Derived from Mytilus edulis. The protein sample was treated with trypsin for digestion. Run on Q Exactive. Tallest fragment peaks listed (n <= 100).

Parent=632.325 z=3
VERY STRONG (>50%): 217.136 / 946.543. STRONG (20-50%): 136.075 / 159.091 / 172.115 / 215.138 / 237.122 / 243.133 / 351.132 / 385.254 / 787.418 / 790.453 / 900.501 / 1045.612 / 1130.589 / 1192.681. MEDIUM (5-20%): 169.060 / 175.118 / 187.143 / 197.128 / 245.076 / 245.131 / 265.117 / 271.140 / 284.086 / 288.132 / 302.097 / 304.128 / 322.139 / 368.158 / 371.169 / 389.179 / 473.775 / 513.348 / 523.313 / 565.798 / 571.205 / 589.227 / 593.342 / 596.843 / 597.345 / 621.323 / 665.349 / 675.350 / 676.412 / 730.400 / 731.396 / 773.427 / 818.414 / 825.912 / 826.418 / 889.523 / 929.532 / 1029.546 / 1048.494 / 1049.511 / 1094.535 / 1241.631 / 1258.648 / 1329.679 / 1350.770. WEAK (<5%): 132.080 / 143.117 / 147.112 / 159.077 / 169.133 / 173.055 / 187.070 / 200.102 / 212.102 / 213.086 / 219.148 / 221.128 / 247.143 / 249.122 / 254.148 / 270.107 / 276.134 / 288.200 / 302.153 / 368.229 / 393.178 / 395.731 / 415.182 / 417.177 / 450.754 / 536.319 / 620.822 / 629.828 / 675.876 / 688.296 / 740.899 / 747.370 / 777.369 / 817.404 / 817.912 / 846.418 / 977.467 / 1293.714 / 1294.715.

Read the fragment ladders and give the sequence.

The precursor's neutral mass is 1893.953 Da, given m/z 632.325 and charge 3+.

Beginning at water plus a proton (19.018), read the y ions from the C-terminus:
y1 175.118: +156.100 = R
y2 288.200: +113.082 = L/I
y4 536.319: +248.119 = perhaps F + T (order unknown)
y5 593.342: +57.023 = G
y6 730.400: +137.058 = H
y7 787.418: +57.018 = G
y8 900.501: +113.083 = L/I
y9 1029.546: +129.045 = E
y10 1130.589: +101.043 = T
y11 1258.648: +128.059 = Q
y12 1329.679: +71.031 = A
Intact peptide (MH+) less the final y ion: 565.28 = an unread stretch

b ions read from the N-terminal end; the starting point is a proton (1.007):
b2 245.131: +244.124 = perhaps F + P, or L/I + M (order unknown)
b3 302.153: +57.022 = G

Between the cleavages of b 302.153 and y 1329.679, by the precursor mass: 264.14 = an unread stretch

So far the sequence reads {244.124}G{264.14}AQTELGHG{248.119}LR, with masses in place of the unread parts. Leu and Ile weigh the same, so both are written L.

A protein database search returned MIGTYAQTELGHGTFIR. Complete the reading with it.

- MI: calculated 244.125, observed 244.124
- TY: calculated 264.111, observed 264.14
- TF: calculated 248.116, observed 248.119
Total: 1893.941 Da calculated, 1893.953 Da from the precursor.

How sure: probable, 90%
Assigned peaks: 136.075 imm(Y), 175.118 y1, 217.136 a2, 245.131 b2, 288.200 y2, 302.153 b3, 304.128 internal-GTY-18, 322.139 internal-GTY, 393.178 internal-GTYA, 450.754 y8(2+), 536.319 y4, 565.798 y10(2+), 593.342 y5, 620.822 y11-18(2+), 629.828 y11(2+), 665.349 y12(2+), 730.400 y6, 787.418 y7, 817.404 y15-17(2+), 817.912 y15-17(2+) 13C, 825.912 y15(2+), 826.418 y15(2+) 13C, 900.501 y8, 1029.546 y9, 1130.589 y10, 1241.631 y11-17, 1258.648 y11, 1329.679 y12
Probably mixed in: LEGDEGTFVGVNYKPIR (3+, m/z 632.00): 243.133 b2, 385.254 y3, 415.182 b4, 513.348 y4, 676.412 y5, 790.453 y6, 889.523 y7, 946.543 y8, 1045.612 y9, 1192.681 y10